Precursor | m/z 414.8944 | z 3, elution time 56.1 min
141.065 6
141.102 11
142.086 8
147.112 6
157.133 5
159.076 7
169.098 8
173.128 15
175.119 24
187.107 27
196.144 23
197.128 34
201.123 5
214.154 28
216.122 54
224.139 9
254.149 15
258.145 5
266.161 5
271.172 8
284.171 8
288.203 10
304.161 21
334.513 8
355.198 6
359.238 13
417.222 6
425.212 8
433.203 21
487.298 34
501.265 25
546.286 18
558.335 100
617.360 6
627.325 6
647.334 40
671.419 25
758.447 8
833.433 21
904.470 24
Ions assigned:
- y5, 647.33
- a2, 214.15
- y8^2, 501.27
- y1, 175.12
- y7, 904.47
- y2, 304.16
- y6, 833.43
- y3, 433.20
- y4, 546.29
- b2-H2O, 224.14
- y8^3, 334.51
- internal PAK[Carboxymethyl], 355.20
- y6^2, 417.22
Matches: {"QIPAK[Carboxymethyl]TLEER": "moderate, 75%"}

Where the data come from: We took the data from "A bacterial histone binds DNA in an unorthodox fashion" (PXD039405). Protease used: trypsin. Fragmentation was carried out by HCD.